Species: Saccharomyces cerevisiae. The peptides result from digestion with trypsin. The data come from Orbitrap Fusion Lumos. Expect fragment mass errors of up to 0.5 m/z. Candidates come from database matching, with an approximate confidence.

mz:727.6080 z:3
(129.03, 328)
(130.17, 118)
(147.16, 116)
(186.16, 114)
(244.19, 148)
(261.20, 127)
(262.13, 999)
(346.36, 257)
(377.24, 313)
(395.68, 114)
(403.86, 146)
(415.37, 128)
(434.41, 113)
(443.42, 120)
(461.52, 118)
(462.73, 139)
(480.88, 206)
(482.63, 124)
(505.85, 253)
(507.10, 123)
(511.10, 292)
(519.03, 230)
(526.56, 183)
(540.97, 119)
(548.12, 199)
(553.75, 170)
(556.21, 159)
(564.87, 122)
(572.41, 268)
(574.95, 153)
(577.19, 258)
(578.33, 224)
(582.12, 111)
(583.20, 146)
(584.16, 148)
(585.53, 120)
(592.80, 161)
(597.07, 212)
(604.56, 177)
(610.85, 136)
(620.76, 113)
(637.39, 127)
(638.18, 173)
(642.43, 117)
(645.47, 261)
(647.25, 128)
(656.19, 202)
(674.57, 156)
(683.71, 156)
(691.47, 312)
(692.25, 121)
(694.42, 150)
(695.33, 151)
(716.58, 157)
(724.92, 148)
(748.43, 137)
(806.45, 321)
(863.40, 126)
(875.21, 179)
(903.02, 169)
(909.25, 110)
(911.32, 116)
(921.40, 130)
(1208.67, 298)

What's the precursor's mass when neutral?
The m/z less the proton mass (1.00728), all multiplied by 3, is 2179.802 Da.

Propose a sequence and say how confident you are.
NGKDS[Phospho]DEFGDDDDGEKDSR
Certainty: 99%
Not ruled out: none

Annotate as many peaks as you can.
262.13 y2; 377.24 y3; 691.47 y6; 806.45 y7; 921.40 y8; 461.52 y8²⁺; 519.03 y9²⁺; 1208.67 y11; 415.37 b4; 903.02 b16²⁺; 911.32 b17-H3PO4²⁺; 346.36 y6²⁺ or y9³⁺; 403.86 y7²⁺ or y11³⁺; 582.12 b5 or b11-H3PO4²⁺; 695.33 precursor-H3PO4³⁺

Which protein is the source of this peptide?
Ribosomal RNA-processing protein 12 (RRP12, Q12754), residues 1182 to 1200.

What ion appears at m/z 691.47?
Ion: y6. m/z: 691.47. Corresponds to the last 6 residues (GEKDSR), charge 1+.

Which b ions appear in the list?
b4 and b16.

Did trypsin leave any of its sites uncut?
2 found, after K3 and K16.